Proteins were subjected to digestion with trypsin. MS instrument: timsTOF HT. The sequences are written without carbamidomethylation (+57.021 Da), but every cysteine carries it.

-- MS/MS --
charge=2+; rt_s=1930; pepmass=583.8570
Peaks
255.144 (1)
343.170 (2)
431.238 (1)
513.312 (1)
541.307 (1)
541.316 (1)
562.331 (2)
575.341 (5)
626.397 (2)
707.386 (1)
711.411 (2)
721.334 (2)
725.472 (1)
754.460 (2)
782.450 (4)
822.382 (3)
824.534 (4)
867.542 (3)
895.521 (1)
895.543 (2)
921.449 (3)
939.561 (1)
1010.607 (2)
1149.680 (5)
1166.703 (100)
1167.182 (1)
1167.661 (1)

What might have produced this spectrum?
RADVVIGALPR
How sure: high
Other contenders: none

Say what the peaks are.
mz,ion
1166.703,precursor
575.341,precursor-NH3++
824.534,y8
782.450,b8
867.542,a9
754.460,a8
1010.607,y10
343.170,b3
711.411,b7
895.543,b9
626.397,y6
725.472,y7
513.312,y5
939.561,y9
541.307,b5
255.144,y2-NH3

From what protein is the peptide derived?
alanine dehydrogenase (D1631_13590, A0A3M7TH42), residues 258 to 268; number of other genes with the same peptide: 1.

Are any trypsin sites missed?
The peptide has 1, after R1.

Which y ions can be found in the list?
y5, y6, y7, y8, y9 and y10.